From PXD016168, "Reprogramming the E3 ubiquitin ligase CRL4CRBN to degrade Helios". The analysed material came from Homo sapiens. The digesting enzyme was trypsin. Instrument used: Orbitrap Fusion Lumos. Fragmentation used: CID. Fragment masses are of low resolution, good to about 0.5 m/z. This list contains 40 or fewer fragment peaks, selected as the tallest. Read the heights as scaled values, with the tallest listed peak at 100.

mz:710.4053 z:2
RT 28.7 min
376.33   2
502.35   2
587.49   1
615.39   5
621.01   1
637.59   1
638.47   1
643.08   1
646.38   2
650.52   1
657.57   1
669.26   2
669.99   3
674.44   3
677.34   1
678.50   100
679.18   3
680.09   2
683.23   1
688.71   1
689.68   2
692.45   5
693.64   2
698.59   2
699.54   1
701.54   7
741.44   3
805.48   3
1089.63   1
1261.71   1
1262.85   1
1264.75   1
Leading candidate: (+229.16)-TGNLPANM(+15.99)K(+229.16) - fairly confident, 90%
PTMs: a TMT 6/10/11-plex tag on the N-terminus, oxidation on M8 and a TMT 6/10/11-plex tag on K9; Formula: C55[13C]8H108N14[15N]2O18S; Calculated mass: 1418.7957 Da; Matched intensity: 10%; Measured neutral mass: 1418.796 Da; Order taken from the database: T1-L4, P5-M8
Ion assignments:
m/z 376.33: y1
m/z 615.39: b4
m/z 701.54: prec-H2O^2
m/z 805.48: y5